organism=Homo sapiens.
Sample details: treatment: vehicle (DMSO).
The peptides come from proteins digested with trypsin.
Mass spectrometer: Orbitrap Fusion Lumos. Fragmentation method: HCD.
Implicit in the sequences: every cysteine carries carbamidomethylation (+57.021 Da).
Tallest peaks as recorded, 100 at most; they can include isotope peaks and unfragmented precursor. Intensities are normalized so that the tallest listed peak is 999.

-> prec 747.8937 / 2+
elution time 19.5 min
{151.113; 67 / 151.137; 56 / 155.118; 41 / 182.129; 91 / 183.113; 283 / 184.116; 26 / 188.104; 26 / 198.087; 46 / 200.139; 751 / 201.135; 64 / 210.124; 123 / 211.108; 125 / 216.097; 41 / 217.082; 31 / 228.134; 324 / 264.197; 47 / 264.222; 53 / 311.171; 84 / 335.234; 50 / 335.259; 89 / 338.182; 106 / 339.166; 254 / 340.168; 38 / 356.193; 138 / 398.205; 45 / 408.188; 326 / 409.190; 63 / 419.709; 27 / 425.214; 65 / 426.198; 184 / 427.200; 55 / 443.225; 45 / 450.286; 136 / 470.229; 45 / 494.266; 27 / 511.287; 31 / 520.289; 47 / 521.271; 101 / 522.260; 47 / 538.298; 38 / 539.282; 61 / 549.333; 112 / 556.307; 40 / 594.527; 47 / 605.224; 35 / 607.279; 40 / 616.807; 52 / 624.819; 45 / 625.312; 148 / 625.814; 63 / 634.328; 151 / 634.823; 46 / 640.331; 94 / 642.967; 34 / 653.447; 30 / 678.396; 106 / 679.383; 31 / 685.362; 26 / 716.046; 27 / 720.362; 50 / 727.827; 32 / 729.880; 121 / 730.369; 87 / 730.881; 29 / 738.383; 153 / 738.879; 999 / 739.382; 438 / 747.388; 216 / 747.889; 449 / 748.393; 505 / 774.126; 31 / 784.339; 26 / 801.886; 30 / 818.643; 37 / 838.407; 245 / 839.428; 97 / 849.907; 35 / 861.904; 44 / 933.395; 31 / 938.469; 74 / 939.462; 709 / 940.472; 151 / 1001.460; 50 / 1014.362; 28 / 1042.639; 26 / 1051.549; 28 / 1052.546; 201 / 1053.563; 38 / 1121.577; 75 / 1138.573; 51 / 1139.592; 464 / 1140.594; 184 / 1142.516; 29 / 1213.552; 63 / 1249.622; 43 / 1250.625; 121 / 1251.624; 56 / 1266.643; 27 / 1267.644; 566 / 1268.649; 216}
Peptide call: QVQSLTCEVDALK[Label:2H(4)] [confident, 99%]
Modifications: a SILAC label on K13 | Chemical formula: C62H103[2H]4N17O23S | Calculated monoisotopic mass: 1493.7698 Da | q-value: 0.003 | From protein: Vimentin (VIM, P08670) | Organism: Homo sapiens | Observed mass: 1493.773 Da
Annotated peaks:
| m/z | ion |
|---|---|
| 151.137 | y1 |
| 188.104 | int(QS-28) |
| 198.087 | int(QS-18) |
| 200.139 | a2 |
| 210.124 | b2-18 |
| 211.108 | b2-17 |
| 216.097 | int(QS) |
| 228.134 | b2 |
| 264.222 | y2 |
| 335.259 | y3 |
| 338.182 | b3-18 |
| 339.166 | b3-17 |
| 340.168 | b3-17 isotope |
| 356.193 | b3 |
| 425.214 | b4-18 |
| 426.198 | b4-17 |
| 427.200 | b4-17 isotope |
| 443.225 | b4 |
| 450.286 | y4 |
| 538.298 | b5-18 |
| 539.282 | b5-17 |
| 556.307 | b5 |
| 634.328 | y11^2+ |
| 640.331 | b6-17 |
| 678.396 | y6 |
| 738.879 | precursor-18^2+ |
| 739.382 | precursor-18^2+ isotope |
| 747.889 | precursor^2+ |
| 748.393 | precursor^2+ isotope |
| 1121.577 | y10-18 |
| 1139.592 | y10 |
| 1140.594 | y10 isotope |
| 1142.516 | b10-18 |
| 1213.552 | b11-18 |
| 1250.625 | y11-17 |
| 1251.624 | y11-17 isotope |
| 1267.644 | y11 |
| 1268.649 | y11 isotope |